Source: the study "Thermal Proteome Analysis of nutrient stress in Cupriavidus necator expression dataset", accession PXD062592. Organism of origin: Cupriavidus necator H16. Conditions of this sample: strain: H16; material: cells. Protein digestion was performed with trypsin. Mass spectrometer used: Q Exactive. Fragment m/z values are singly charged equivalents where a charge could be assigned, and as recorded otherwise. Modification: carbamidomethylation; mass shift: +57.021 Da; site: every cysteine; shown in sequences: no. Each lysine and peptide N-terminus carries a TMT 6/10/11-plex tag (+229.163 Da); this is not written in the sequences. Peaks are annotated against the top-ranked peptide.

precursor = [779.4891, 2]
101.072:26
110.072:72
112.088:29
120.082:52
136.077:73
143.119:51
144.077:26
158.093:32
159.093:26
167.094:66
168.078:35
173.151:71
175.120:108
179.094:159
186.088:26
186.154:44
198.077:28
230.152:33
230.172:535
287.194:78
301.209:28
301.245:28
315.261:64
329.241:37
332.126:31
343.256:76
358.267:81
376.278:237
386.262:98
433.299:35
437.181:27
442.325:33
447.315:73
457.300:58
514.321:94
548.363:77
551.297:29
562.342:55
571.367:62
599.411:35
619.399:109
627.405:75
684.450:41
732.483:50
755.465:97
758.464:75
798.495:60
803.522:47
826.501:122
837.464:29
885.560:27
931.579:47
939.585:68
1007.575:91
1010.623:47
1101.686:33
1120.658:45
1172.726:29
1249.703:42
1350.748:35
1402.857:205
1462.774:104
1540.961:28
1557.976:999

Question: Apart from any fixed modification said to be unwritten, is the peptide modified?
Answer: No, none.

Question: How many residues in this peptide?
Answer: Residue count: 12.

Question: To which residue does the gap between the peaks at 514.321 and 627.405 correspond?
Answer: Here the gap is 113.084, a match for leucine or isoleucine (L/I) with its residue mass of 113.084.

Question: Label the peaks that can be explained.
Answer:
m/z 376.28: y1 +K
m/z 447.32: y2 +A
m/z 548.36: y3 +T
m/z 619.40: y4 +A
m/z 732.48: y5 +I
m/z 803.52: y6 +A
m/z 931.58: y7 +Q
m/z 1101.69: y9 +GL
m/z 1172.73: y10 +A
m/z 287.19: b1 +G
m/z 386.26: b2 +V
m/z 457.30: b3 +A
m/z 514.32: b4 +G
m/z 627.41: b5 +L
m/z 755.47: b6 +Q
m/z 826.50: b7 +A
m/z 939.59: b8 +I
m/z 1010.62: b9 +A
m/z 358.27: a2
m/z 599.41: a5
m/z 1557.98: precursor
m/z 101.07: imm. Q
m/z 230.17: tag ion

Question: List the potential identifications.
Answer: GVAGLQAIATAK
Match probability: 99%

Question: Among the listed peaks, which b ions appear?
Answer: b1, b2, b3, b4, b5, b6, b7, b8 and b9.

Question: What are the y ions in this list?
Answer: y1, y2, y3, y4, y5, y6, y7, y9 and y10.

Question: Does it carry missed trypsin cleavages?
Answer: None.